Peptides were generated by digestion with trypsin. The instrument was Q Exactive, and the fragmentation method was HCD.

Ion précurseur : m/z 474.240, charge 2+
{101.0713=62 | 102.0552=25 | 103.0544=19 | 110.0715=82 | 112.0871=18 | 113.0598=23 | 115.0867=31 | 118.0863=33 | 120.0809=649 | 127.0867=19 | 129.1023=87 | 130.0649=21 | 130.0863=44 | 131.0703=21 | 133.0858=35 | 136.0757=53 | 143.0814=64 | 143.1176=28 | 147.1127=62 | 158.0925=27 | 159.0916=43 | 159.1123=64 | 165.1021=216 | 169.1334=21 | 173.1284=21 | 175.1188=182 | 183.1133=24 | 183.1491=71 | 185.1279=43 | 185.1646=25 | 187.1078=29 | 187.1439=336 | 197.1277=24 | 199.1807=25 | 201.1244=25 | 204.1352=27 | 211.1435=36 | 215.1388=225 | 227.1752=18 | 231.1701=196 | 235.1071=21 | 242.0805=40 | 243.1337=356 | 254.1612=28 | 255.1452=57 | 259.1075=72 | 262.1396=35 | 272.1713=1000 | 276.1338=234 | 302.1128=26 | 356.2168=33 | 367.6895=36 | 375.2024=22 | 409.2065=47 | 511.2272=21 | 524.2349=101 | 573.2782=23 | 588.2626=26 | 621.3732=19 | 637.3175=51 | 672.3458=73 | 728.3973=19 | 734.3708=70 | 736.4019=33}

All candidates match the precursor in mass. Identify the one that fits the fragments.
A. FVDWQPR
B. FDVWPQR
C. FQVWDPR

Choice C (FQVWDPR).

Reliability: 0.95
Labelled peaks: 272.1713 (y2) | 120.0809 (imm(F)) | 276.1338 (b2) | 175.1188 (y1) | 672.3458 (y5) | 259.1075 (b2-NH3) | 101.0713 (imm(Q)) | 255.1452 (y2-NH3) | 159.0916 (imm(W)) | 254.1612 (y2-H2O) | 158.0925 (y1-NH3) | 302.1128 (WD internal) | 573.2782 (y4) | 375.2024 (b3) | 112.0871 (imm(R-NH3))